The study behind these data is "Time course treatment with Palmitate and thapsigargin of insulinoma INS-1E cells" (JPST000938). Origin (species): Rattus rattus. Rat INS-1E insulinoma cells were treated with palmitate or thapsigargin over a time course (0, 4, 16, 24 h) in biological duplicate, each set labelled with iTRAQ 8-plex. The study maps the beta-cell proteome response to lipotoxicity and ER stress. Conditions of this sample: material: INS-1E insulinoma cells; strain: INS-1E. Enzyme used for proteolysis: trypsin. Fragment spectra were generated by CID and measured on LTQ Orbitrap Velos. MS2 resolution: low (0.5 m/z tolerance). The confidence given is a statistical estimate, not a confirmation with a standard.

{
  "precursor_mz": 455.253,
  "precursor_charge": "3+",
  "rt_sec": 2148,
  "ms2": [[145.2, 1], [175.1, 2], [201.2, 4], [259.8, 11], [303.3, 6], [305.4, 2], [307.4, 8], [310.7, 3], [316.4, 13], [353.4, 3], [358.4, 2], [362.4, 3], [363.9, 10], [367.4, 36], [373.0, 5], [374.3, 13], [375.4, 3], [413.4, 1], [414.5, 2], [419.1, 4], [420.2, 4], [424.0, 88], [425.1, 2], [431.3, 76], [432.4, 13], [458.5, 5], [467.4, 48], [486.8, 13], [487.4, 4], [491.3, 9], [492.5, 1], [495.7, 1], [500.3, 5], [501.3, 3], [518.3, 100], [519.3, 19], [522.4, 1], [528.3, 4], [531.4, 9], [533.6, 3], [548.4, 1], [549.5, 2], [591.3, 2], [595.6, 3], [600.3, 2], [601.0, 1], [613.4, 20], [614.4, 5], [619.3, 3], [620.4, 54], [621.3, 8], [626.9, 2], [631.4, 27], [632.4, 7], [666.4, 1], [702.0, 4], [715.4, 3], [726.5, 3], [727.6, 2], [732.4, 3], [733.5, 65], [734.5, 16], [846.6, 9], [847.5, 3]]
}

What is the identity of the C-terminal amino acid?
Arginine (R)

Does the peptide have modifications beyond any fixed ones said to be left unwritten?
Yes, the peptide carries an iTRAQ 8-plex tag on the N-terminus.

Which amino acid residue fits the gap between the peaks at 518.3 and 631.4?
The peaks are 113.1 apart, matching leucine or isoleucine (L/I) with residue mass 113.1.

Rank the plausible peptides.
(itraq8)-GEEILSGAQR (almost certain)

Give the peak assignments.
y1+ 175.1 | y2+ 303.3 | y3+ 374.3 | y4+ 431.3 | y5+ 518.3 | y5++ 259.8 | y6+ 631.4 | y6++ 316.4 | y7++ 373.0 | b1+ 362.4 | b2+ 491.3 | b3+ 620.4 | b4+ 733.5 | b4++ 367.4 | b5+ 846.6 | b5++ 424.0 | b6++ 467.4 | b8++ 531.4 | y5-H2O+ 500.3 | y6-H2O++ 307.4 | y7-H2O+ 726.5 | y7-H2O++ 363.9 | b4-H2O+ 715.4 | b7-H2O++ 486.8 | y3+ iso1 375.4 | y4+ iso1 432.4 | b2+ iso1 492.5 | y5+ iso1 519.3 | b3+ iso1 621.3 | y6+ iso1 632.4 | b4+ iso1 734.5 | b5+ iso1 847.5

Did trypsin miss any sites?
There are none.

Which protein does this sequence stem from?
Aspartate--tRNA ligase, cytoplasmic (Dars1, P15178, Rattus norvegicus), residues 422 to 431.

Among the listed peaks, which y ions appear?
y1, y2, y3, y4, y5, y6 and y7.